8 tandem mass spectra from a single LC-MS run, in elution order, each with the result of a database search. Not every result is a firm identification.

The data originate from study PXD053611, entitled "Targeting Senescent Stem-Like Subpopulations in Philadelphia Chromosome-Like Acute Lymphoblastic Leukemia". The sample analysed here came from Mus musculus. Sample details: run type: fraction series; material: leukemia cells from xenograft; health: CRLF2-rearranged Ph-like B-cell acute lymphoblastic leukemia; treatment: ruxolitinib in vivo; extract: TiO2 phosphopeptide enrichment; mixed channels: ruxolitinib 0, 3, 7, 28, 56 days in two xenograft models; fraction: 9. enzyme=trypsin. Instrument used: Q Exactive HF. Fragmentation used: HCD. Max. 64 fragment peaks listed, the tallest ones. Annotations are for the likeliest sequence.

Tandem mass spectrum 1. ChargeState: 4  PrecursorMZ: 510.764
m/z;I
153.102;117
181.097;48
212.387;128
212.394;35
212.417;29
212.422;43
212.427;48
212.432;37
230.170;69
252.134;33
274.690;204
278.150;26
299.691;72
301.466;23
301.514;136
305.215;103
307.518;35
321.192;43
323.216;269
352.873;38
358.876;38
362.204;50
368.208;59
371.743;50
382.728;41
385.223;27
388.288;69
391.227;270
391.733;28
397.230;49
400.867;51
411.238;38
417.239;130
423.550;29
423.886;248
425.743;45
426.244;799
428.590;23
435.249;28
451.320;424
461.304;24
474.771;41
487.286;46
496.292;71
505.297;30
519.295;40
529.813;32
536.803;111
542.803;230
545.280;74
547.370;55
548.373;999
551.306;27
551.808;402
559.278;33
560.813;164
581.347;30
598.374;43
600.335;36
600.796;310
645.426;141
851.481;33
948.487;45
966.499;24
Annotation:
y1+	451.320
y2+	548.373
y2++	274.690
y3+	645.426
y3++	323.216
y4++	371.743
b2+	598.374
b2++	299.691
b4++	391.733
b7++	559.278
b2-NH3+	581.347
b4-H2O++	382.728
b5-H3PO4+	851.481
b5-H3PO4++	426.244
b6-H3PO4++	474.771
b8-H3PO4++	600.796
tag ion	305.215
Possible identities:
1. (+304.21)-HRPSS(+79.97)PAT(+79.97)PPPK(+304.21) [likely]
2. (+304.21)-HRPS(+79.97)SPAT(+79.97)PPPK(+304.21) [unlikely]
The peaks do not settle the modification site.

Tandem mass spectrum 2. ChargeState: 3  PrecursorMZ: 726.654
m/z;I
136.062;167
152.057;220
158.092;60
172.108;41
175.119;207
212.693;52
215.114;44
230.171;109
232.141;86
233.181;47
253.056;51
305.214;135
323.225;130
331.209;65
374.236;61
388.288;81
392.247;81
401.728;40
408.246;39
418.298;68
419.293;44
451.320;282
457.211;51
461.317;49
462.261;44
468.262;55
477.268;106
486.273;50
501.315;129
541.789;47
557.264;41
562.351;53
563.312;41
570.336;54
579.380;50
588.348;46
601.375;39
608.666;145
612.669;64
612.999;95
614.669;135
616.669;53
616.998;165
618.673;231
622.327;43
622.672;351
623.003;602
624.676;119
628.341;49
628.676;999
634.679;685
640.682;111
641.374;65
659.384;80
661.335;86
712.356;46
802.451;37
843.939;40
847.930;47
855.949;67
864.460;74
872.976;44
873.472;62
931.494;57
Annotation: nothing assigned
Possible identities: none found

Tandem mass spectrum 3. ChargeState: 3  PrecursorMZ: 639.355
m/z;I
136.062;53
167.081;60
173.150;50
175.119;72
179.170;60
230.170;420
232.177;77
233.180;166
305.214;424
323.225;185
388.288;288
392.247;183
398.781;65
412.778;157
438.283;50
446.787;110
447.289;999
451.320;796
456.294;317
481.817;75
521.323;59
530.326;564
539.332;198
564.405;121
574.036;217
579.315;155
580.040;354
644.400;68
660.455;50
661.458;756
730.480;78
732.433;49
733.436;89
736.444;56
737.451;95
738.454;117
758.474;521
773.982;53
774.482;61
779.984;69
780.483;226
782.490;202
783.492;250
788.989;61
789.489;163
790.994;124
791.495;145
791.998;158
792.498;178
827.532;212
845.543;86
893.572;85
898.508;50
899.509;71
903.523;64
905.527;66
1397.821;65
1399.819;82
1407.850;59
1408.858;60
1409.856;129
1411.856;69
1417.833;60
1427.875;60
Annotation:
y1+	451.320
y2+	564.405
y3+	661.458
b1+	392.247
b2++	412.778
y4-H3PO4+	730.480
y5-H3PO4+	827.532
b3-H3PO4+	893.572
b3-H3PO4++	447.289
b5-H3PO4++	579.315
tag ion	305.214
Possible identities:
1. (+304.21)-SK(+304.21)S(+79.97)PS(+79.97)PLK(+304.21) [confident]
Modifications: a TMTpro tag on the N-terminus, a TMTpro tag on K2, phosphorylation on S3, phosphorylation on S5 and a TMTpro tag on K8; Backbone bonds with an ion: 5 of 7

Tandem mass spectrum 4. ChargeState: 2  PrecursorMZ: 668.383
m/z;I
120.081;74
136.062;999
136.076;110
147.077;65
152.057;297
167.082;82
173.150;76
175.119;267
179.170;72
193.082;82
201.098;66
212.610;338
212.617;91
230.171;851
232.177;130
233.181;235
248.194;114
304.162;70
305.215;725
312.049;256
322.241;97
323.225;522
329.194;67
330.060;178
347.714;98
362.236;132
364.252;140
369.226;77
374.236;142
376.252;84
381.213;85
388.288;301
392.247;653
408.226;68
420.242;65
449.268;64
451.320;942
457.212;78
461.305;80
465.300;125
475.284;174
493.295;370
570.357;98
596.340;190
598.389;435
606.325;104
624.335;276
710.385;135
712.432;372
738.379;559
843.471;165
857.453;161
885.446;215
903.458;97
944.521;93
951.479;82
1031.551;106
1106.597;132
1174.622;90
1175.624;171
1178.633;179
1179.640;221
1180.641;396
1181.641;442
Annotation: nothing assigned
Possible identities: no confident match

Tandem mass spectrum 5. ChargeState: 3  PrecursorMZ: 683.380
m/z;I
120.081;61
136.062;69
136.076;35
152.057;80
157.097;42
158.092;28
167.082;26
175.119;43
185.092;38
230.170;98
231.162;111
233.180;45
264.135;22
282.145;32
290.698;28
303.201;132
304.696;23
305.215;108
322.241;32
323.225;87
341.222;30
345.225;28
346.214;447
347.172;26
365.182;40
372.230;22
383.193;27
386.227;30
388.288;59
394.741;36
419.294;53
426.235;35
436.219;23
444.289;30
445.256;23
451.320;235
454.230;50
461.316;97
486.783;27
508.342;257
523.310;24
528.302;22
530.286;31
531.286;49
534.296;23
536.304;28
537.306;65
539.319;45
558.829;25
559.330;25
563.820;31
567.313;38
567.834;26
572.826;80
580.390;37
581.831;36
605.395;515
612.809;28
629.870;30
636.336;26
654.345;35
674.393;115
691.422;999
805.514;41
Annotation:
y1+	451.320
y2+	508.342
y3+	605.395
y3++	303.201
y5+	805.514
y10++	629.870
b1+	461.316
b1++	231.162
b2++	304.696
b3-H3PO4+	691.422
b3-H3PO4++	346.214
b4-H3PO4++	394.741
b6-H3PO4++	486.783
b7-H3PO4++	537.306
b8-H3PO4++	572.826
b8-H2O++	612.809
a2+	580.390
int. PS-CO	157.097
int. PS-H2O	167.082
int. PS	185.092
int. PPS-H2O	264.135
int. PPS	282.145
int. PPST	383.193
int. PPSTA	454.230
int. PPSTAL	567.313
imm. F	120.081
tag ion	305.215
Possible identities:
1. (+304.21)-RFT(+79.97)PPSTALSPGK(+304.21) via the M+1 peak [probable]
Modifications: a TMTpro tag on the N-terminus, phosphorylation on T3 and a TMTpro tag on K13; Backbone bonds with an ion: 7 of 12

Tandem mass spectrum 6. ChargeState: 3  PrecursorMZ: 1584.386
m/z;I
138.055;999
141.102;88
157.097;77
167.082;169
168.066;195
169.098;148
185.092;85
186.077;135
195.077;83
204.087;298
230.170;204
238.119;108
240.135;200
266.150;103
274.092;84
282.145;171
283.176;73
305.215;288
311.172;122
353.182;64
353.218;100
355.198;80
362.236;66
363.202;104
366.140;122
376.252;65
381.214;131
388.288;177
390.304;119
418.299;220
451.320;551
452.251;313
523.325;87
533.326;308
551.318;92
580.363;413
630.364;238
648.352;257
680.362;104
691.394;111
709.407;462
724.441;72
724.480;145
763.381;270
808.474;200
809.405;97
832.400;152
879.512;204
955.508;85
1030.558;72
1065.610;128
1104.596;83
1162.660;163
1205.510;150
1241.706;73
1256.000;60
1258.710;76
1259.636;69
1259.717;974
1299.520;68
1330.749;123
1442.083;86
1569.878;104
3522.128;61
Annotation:
y1+	451.320
y2+	580.363
y3+	709.407
y4+	808.474
y5+	879.512
y7+	1065.610
y8+	1162.660
y9+	1259.717
y9++	630.364
y10+	1330.749
y13+	1569.878
b1+	418.299
b2+	533.326
b3+	648.352
b4+	763.381
y3-H2O+	691.394
y9-H2O+	1241.706
b5-H3PO4+	832.400
b8-H3PO4+	1205.510
a1+	390.304
int. PA-CO	141.102
int. PS-CO	157.097
int. PS-H2O	167.082
int. PA	169.098
int. PS	185.092
int. PAA	240.135
int. APP	266.150
int. PSP	282.145
int. PAAA	311.172
int. PSPA	353.182
int. PSVA	355.198
int. PPSV	381.214
int. PPSVA	452.251
int. PPSVAV	551.318
tag ion	305.215
Possible identities:
1. [+304.2071]-LDDDS[+79.9663]EEDEESREC[+58.0055]QESTSSVANPSPAAAPPSVAVEEK[+304.2071] [probable]

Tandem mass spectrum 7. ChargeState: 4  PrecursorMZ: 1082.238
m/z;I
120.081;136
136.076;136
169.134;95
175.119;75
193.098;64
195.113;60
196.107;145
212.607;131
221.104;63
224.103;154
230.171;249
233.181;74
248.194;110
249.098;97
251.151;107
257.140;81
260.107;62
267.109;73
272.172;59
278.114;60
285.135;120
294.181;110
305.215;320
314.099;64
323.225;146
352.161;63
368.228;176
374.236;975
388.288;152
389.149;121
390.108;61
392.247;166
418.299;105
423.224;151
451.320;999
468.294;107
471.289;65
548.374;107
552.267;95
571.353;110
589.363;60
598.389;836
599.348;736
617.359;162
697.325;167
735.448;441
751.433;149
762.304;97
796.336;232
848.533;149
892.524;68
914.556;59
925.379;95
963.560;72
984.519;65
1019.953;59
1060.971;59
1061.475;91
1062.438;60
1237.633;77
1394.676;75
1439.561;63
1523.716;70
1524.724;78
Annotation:
y1+	451.320
y2+	598.389
y3+	735.448
y3++	368.228
y4+	848.533
y5+	963.560
b3+	697.325
b2-H3PO4+	471.289
b3-H3PO4+	599.348
b6-H3PO4+	892.524
b10-H3PO4+	1394.676
b11-H3PO4+	1523.716
int. PP	195.113
int. EH-H2O	249.098
int. LH	251.151
int. HF-CO	257.140
int. EH	267.109
int. YN	278.114
int. HF	285.135
int. PPV	294.181
int. PPVE	423.224
int. PPVEE	552.267
imm. F	120.081
imm. Y	136.076
tag ion	305.215
b11-H3PO4+ isotope	1524.724
Possible identities:
1. [+304.2071]-S[+79.9663]PQPPVEEEDEHFDDTVVC[+58.0055]LDTYNC[+58.0055]DLHFK[+304.2071] [probable]

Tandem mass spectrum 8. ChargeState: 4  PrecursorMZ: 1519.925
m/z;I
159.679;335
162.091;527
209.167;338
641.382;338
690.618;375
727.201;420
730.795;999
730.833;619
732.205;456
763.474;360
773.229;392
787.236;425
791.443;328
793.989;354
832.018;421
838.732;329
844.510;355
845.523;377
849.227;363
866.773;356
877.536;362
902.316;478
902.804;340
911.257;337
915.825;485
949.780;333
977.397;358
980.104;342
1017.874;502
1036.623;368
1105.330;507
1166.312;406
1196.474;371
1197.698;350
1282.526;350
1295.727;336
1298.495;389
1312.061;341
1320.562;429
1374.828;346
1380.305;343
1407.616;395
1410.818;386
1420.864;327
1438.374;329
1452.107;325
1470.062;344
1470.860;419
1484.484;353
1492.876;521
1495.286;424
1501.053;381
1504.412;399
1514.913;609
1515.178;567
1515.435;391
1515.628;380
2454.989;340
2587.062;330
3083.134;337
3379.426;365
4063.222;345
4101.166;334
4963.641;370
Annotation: nothing assigned
Possible identities: no reliable match